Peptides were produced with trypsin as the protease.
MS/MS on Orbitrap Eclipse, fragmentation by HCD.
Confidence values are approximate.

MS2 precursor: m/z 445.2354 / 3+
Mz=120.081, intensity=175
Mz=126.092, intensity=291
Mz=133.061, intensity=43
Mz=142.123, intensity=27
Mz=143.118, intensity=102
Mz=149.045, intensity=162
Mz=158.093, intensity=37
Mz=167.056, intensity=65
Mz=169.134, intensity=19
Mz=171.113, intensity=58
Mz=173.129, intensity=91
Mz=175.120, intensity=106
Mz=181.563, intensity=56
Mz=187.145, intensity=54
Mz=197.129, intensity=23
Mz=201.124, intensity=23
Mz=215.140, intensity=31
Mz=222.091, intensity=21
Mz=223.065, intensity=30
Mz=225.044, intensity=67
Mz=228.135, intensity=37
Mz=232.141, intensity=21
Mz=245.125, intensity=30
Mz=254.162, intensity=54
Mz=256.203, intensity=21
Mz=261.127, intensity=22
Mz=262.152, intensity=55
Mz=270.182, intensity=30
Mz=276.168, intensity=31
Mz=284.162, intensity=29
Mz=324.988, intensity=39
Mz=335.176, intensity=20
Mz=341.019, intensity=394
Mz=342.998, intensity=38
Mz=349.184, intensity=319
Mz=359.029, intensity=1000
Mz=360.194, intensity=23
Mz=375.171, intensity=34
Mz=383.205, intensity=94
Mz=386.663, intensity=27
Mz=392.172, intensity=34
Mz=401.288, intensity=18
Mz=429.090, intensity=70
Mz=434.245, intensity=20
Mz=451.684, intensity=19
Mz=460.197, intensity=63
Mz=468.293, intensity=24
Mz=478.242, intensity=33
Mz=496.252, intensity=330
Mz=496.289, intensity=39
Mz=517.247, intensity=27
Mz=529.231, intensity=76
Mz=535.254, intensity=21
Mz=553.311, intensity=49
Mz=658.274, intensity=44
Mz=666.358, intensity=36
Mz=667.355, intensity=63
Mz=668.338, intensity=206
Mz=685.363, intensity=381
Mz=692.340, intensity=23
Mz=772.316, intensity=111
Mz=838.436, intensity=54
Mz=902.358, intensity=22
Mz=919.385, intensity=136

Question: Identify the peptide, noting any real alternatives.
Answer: {"RPELGDK[Acetyl]FSSR": "99%"}

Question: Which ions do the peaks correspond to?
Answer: 120.081 [F immonium] | 126.092 [K(ac)-NH3 immonium] | 143.118 [K(ac) immonium] | 158.093 [y1-NH3] | 175.120 [y1] | 245.125 [y2-NH3] | 254.162 [b2] | 262.152 [y2] | 349.184 [y3] | 383.205 [b3] | 468.293 [a4] | 478.242 [y4-H2O] | 496.252 [y4] | 496.289 [b4] | 553.311 [b5] | 666.358 [y5] | 668.338 [b6] | 838.436 [b7]
Looks chimeric with: ITSIFNEHC[Carbamidomethyl]GR [z=3] - 215.140 [b2] | 232.141 [y2] | 392.172 [y3] | 529.231 [y4] | 658.274 [y5] | 772.316 [y6] | 919.385 [y7]